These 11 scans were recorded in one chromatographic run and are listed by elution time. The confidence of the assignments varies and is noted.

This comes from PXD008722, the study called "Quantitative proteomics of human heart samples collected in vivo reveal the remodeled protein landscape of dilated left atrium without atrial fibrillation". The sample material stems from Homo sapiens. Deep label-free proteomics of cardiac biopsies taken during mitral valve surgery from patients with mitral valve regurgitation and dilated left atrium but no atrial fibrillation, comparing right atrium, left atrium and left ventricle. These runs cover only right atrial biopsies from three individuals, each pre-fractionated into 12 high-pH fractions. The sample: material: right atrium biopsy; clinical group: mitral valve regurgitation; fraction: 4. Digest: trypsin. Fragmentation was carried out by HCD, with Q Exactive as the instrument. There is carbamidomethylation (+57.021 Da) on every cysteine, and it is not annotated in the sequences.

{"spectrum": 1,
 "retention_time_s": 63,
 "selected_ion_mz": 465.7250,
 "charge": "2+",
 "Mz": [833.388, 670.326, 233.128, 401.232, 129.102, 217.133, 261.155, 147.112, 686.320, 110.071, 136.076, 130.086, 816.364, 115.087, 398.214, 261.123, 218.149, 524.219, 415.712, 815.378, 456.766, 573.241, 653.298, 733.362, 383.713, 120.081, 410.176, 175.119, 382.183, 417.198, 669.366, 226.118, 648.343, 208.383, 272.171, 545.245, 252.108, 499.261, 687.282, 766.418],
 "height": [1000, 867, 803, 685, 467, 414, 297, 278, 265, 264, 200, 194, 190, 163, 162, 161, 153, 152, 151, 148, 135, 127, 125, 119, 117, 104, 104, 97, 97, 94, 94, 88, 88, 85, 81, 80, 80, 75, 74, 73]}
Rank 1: not identified

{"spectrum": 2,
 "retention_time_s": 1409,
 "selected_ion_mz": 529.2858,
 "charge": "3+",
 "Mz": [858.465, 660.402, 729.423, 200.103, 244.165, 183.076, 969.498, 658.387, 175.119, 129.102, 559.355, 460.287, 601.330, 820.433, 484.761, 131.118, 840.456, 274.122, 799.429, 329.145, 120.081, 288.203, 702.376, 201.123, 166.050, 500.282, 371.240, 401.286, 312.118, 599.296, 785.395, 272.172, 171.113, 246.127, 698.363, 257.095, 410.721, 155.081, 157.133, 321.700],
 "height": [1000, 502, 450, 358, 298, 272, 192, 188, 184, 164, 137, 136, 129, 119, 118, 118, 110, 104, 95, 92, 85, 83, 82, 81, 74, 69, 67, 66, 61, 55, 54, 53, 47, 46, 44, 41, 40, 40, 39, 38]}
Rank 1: KMGPQGVSPTTEVPR picked at isotope +2
Confidence in the match: probable, 90%
Elemental formula: C67H114N20O22S
Theoretical neutral mass: 1582.8137 Da
Protein's organism: Homo sapiens
Peak assignments: {"y1": 175.119, "y2": 272.172, "y3": 371.240, "y4": 500.282, "b6": 599.296, "y5": 601.330, "b7": 698.363, "y6": 702.376, "b8": 785.395, "y7": 799.429}

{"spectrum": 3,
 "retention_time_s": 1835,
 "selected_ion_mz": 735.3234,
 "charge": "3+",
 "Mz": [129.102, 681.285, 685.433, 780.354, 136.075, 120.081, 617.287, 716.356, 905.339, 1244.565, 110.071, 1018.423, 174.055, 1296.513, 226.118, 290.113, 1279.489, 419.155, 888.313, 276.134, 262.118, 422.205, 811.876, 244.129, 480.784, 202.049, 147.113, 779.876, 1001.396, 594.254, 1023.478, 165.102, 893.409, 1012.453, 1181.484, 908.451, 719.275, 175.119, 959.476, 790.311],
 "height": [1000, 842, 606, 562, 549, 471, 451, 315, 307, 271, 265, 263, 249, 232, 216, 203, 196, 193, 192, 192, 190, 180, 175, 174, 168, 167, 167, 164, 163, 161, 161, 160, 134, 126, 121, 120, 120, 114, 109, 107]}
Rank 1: W(diox)AEYHADIYDKVSGDM(ox)QK
Confidence in the match: probable, 90%
Elemental formula: C96H138N24O34S
Theoretical neutral mass: 2202.9528 Da
Protein's organism: Homo sapiens
Peak assignments: {"Imm-H": 110.071, "y1-H2O": 129.102, "Imm-Y": 136.075, "y1": 147.113, "internal DK": 244.129, "a2": 262.118, "b2": 290.113, "b3": 419.155, "y3": 422.205, "y5": 594.254, "y6-CH4SO": 617.287, "y6": 681.285, "y7-CH4SO": 716.356, "b5": 719.275, "y14-CH4SO(2+)": 779.876, "y7": 780.354, "b6": 790.311, "y14(2+)": 811.876, "y15(2+)": 893.409, "b7": 905.339, "y8": 908.451, "y9-CH4SO": 959.476, "b8": 1018.423, "y9": 1023.478, "b9": 1181.484, "b10": 1296.513}

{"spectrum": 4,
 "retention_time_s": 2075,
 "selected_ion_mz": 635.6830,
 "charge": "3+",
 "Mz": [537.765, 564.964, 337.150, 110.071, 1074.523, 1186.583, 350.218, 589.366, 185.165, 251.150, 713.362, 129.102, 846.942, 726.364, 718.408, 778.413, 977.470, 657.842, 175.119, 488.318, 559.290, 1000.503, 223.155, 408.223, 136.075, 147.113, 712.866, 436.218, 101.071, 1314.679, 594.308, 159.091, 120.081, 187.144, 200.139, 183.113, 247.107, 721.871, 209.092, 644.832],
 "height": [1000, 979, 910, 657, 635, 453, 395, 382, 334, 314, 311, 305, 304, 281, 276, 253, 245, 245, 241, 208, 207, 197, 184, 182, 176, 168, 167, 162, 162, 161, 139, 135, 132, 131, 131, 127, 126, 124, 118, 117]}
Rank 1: LVHLQKWD(-h2o)GQETTLVR
Confidence in the match: probable, 85%
Elemental formula: C86H137N25O24
Theoretical neutral mass: 1904.0268 Da
Protein's organism: Homo sapiens
Peak assignments: {"Imm-Q": 101.071, "Imm-H": 110.071, "Imm-W": 159.091, "y1": 175.119, "a2": 185.165, "internal HL-CO": 223.155, "internal HL": 251.150, "b3": 350.218, "y4": 488.318, "y14(3+)": 564.964, "y5": 589.366, "y11(2+)": 657.842, "y12-H2O(2+)": 712.866, "y12-NH3(2+)": 713.362, "y6": 718.408, "y12(2+)": 721.871, "y13(2+)": 778.413, "y14(2+)": 846.942, "y9": 1000.503, "y10": 1186.583, "y11": 1314.679}

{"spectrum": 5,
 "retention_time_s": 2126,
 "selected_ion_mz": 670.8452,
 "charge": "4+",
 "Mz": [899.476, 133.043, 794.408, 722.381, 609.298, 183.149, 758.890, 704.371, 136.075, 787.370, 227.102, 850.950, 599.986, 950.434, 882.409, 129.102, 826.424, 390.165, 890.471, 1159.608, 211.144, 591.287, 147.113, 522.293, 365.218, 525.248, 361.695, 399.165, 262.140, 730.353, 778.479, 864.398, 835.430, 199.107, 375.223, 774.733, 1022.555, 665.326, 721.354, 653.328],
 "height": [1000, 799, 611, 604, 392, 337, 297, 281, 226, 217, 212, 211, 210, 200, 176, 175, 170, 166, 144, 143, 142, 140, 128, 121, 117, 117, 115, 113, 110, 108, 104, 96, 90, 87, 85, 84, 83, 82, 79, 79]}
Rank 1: QQTPPGLCPLAGNSVHEDKKFLDK picked at isotope +1
Confidence in the match: secure, 99%
Elemental formula: C117H187N33O37S
Theoretical neutral mass: 2678.3486 Da
Protein's organism: Homo sapiens
Peak assignments: {"y1-H2O": 129.102, "Imm-C(cam)": 133.043, "y1": 147.113, "internal PL-CO": 183.149, "internal TP": 199.107, "internal PL": 211.144, "y2": 262.140, "internal PPGL": 365.218, "y3": 375.223, "y4": 522.293, "internal PPGLC": 525.248, "b6-H2O": 591.287, "y16(3+)": 599.986, "b6": 609.298, "y17(3+)": 653.328, "b7-H2O": 704.371, "b7": 722.381, "y13(2+)": 758.890, "y21(3+)": 774.733, "y6": 778.479, "y14(2+)": 794.408, "y15(2+)": 850.950, "b8-H2O": 864.398, "b8": 882.409, "y16-H2O(2+)": 890.471, "y16(2+)": 899.476, "y8": 1022.555, "y9": 1159.608}

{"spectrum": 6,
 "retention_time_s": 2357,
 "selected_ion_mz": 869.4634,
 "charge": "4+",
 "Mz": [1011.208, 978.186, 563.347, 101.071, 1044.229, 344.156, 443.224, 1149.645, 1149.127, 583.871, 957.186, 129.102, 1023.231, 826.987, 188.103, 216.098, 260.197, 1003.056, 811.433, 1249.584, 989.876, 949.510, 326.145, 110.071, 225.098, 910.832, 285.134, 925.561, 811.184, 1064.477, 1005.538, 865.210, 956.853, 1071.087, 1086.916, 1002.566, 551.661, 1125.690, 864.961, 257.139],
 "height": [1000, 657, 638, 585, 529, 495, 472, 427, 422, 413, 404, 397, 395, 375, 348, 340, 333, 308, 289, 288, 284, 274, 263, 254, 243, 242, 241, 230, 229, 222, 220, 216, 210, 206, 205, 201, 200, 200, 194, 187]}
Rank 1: NTQVVSDAAYKGVHPHIVEM(ox)DRRPGIIVDLK picked at isotope +1
Confidence in the match: favoured, 75%
Other possibilities: NTQVVSDAAYKGVHPHIVEMDRRP(ox)GIIVDLK picked at isotope +1 (outside chance, 5%)
These differ only in where the modification sits.
Peak assignments (first sequence): {"Imm-Q": 101.071, "Imm-H": 110.071, "y1-H2O": 129.102, "a2": 188.103, "b2": 216.098, "y2": 260.197, "b3-H2O": 326.145, "b3": 344.156, "b4": 443.224, "y10(2+)": 583.871, "prec-NH3(4+)": 864.961, "prec-NH3(4+) M+1": 865.210, "y24(3+)": 910.832, "y26(3+)": 978.186, "y27(3+)": 1011.208, "y28(3+)": 1044.229, "y18(2+)": 1071.087, "y29(3+)": 1086.916, "y20(2+)": 1149.127}

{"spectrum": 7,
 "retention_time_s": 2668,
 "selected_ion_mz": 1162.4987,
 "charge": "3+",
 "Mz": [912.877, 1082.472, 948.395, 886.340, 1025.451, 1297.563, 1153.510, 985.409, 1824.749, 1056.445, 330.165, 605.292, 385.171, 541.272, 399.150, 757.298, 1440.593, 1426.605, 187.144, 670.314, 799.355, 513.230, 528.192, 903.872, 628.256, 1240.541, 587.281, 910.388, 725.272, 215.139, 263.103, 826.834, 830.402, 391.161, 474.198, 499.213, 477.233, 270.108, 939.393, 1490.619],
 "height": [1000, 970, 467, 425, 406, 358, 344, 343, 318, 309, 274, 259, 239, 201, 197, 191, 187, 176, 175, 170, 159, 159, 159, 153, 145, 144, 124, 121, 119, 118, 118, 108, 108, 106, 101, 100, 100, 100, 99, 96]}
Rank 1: TIDFQPGASGEEEEVAPDGEEGSAGPEEERPDGP picked at isotope +1
Confidence in the match: secure, 99%
Elemental formula: C144H214N38O63
Theoretical neutral mass: 3483.4710 Da
Protein's organism: Homo sapiens
Peak assignments: {"a2": 187.144, "b2": 215.139, "internal DF": 263.103, "y3-H2O": 270.108, "b3": 330.165, "y4": 385.171, "internal DFQ": 391.161, "internal PDGE": 399.150, "b4": 477.233, "internal PGASGE": 499.213, "y9(2+)": 513.230, "internal PDGEE": 528.192, "y5": 541.272, "b5-H2O": 587.281, "b5": 605.292, "y6": 670.314, "y7": 799.355, "b8": 830.402, "y18-H2O(2+)": 903.872, "y8-H2O": 910.388, "y18(2+)": 912.877, "y19-H2O(2+)": 939.393, "y19(2+)": 948.395, "y9": 1025.451, "y10": 1082.472, "y11": 1153.510, "y12": 1240.541, "y13": 1297.563, "y14": 1426.605, "y29(2+)": 1440.593, "b14": 1490.619, "y18": 1824.749}

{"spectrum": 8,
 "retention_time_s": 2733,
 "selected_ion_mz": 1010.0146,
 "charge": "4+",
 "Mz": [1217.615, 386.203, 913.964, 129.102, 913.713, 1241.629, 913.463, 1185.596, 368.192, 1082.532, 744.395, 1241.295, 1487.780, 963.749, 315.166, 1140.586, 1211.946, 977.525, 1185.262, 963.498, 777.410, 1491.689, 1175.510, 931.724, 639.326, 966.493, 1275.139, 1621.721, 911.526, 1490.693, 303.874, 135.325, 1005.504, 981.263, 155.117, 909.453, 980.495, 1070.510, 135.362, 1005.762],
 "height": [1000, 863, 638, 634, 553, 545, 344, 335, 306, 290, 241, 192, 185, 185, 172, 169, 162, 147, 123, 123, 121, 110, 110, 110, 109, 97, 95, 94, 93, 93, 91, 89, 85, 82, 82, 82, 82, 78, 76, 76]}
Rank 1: DAKAPPGCLTPERIPEVHHISQDPLHYSIASVSASQK picked at isotope +1
Confidence in the match: probable, 90%
Elemental formula: C176H279N51O56S
Theoretical neutral mass: 4035.0272 Da
Protein's organism: Homo sapiens
Peak assignments: {"y1-H2O": 129.102, "b3": 315.166, "b4-H2O": 368.192, "b4": 386.203, "y12(2+)": 639.326, "y14(2+)": 744.395, "y8": 777.410, "y17(2+)": 909.453, "y10": 977.525, "prec-NH3(4+)": 1005.504, "prec-NH3(4+) M+1": 1005.762, "y11": 1140.586, "y32(3+)": 1185.262, "y32(3+) M+1": 1185.596, "b22(2+)": 1217.615, "y34(3+)": 1241.295, "y34(3+) M+1": 1241.629, "b23(2+)": 1275.139, "y14": 1487.780}

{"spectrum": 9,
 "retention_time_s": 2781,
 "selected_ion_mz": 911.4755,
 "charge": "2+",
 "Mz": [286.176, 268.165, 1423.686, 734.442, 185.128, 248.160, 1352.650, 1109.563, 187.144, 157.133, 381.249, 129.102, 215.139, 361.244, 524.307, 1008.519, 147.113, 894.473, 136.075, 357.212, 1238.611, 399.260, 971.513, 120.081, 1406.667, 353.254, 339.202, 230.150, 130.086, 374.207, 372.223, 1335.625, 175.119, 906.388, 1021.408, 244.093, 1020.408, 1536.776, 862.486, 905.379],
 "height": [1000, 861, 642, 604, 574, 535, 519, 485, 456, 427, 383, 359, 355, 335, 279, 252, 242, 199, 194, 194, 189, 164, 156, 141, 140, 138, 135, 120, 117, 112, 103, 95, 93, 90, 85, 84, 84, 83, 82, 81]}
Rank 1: AITIANQ(deam)TNCPLYITK
Confidence in the match: secure, 98%
Elemental formula: C80H132N20O26S
Theoretical neutral mass: 1820.9342 Da
Protein's organism: Homo sapiens
Peak assignments: {"y1-H2O": 129.102, "y1-NH3": 130.086, "Imm-Y": 136.075, "y1": 147.113, "a2": 157.133, "b2": 185.128, "internal IT-CO": 187.144, "internal IT": 215.139, "y2-H2O": 230.150, "internal NQ(deam)": 244.093, "y2": 248.160, "b3-H2O": 268.165, "b3": 286.176, "y3": 361.244, "internal PLY": 374.207, "b4-H2O": 381.249, "b4": 399.260, "y4": 524.307, "y6": 734.442, "y7": 894.473, "y8": 1008.519, "y9": 1109.563, "y10": 1238.611, "y11-NH3": 1335.625, "y11": 1352.650, "y12-NH3": 1406.667, "y12": 1423.686, "y13": 1536.776}

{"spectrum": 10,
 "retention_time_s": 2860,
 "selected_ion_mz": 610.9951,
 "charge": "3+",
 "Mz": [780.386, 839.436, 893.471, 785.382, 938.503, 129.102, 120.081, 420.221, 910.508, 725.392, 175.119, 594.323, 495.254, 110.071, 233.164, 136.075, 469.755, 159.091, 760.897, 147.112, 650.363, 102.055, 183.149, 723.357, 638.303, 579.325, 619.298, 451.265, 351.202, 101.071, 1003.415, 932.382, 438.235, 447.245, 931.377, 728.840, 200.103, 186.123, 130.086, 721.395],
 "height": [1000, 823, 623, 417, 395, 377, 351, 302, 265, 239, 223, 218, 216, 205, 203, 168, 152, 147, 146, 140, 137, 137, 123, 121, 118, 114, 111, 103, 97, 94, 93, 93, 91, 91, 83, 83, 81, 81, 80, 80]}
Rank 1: GVRVPSENVLGEVGSGFK
Confidence in the match: secure, 99%
Elemental formula: C80H131N23O26
Theoretical neutral mass: 1829.9636 Da
Protein's organism: Homo sapiens
Termini: one end was not made by the enzyme
Peak assignments: {"Imm-E": 102.055, "Imm-F": 120.081, "a2": 129.102, "y1-NH3": 130.086, "y1": 147.112, "y3": 351.202, "b8(2+)": 420.221, "y4": 438.235, "b9(2+)": 469.755, "y5": 495.254, "b6-NH3": 579.325, "y6": 594.323, "b7": 725.392, "y8": 780.386, "b8": 839.436, "y9": 893.471, "a9": 910.508, "b9": 938.503}

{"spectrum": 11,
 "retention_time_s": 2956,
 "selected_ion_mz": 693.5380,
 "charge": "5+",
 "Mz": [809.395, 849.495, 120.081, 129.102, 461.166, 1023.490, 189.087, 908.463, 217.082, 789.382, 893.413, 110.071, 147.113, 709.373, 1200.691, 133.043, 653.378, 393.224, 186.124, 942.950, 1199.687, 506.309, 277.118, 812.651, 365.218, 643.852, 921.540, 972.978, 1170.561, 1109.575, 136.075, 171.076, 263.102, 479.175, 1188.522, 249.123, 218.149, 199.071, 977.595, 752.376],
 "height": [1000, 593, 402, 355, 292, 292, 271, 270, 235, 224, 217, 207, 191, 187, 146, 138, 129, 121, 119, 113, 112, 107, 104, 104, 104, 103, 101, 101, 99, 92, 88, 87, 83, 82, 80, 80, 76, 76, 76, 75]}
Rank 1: SESEEKVVTYDHIGPNVCMGDHKPVFLAFR picked at isotope +2
Confidence in the match: probable, 90%
Elemental formula: C153H233N41O47S2
Theoretical neutral mass: 3460.6544 Da
Protein's organism: Homo sapiens
Peak assignments: {"Imm-H": 110.071, "Imm-F": 120.081, "Imm-C(cam)": 133.043, "Imm-Y": 136.075, "a2": 189.087, "b2-H2O": 199.071, "b2": 217.082, "y3": 393.224, "y4": 506.309, "y11(2+)": 643.852, "y5": 653.378, "y12(2+)": 709.373, "y13(2+)": 789.382, "y7": 849.495, "b16(2+)": 893.413, "b17(2+)": 942.950, "y17(2+)": 972.978, "y8": 977.595}